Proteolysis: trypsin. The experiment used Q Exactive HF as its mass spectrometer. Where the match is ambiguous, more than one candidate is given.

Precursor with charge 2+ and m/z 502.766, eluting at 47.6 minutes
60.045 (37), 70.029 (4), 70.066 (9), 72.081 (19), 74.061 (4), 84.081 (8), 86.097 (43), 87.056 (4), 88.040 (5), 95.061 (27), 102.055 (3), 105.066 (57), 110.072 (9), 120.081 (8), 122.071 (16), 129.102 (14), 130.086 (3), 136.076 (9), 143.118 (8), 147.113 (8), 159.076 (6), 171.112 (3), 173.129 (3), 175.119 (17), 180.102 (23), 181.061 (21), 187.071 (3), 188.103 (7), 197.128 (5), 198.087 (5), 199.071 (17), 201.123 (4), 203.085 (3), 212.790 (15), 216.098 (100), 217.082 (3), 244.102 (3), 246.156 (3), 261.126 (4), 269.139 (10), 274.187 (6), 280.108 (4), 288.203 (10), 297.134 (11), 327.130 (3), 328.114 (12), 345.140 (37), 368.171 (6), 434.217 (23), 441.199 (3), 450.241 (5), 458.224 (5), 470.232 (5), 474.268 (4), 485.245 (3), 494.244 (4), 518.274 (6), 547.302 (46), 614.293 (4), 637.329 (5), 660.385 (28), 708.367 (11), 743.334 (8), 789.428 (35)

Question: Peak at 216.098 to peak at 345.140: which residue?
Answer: The distance between the peaks is 129.042, which fits the residue mass of glutamate (E), 129.043.

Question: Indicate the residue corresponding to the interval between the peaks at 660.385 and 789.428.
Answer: The residue matching the gap of 129.043 is glutamate (E), residue mass 129.043.

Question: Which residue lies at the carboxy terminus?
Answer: Arginine, symbol R.

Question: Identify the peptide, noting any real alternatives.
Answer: SQEILC(+57.02)VR [0.90]

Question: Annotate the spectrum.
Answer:
175.119 y1
274.187 y2
434.217 y3
547.302 y4
660.385 y5
789.428 y6
216.098 b2
345.140 b3
458.224 b4
450.241 y7-H2O++
198.087 b2-H2O
199.071 b2-NH3
327.130 b3-H2O
328.114 b3-NH3
441.199 b4-NH3
60.045 a1
188.103 a2
72.081 imm V
86.097 imm L/I
102.055 imm E

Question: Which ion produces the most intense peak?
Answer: The annotation at m/z 216.098 is b2, which stands for the first 2 residues (SQ), charge 1+.

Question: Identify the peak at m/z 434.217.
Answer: The ion y3 accounts for m/z 434.217: the last 3 residues (CVR), charge 1+.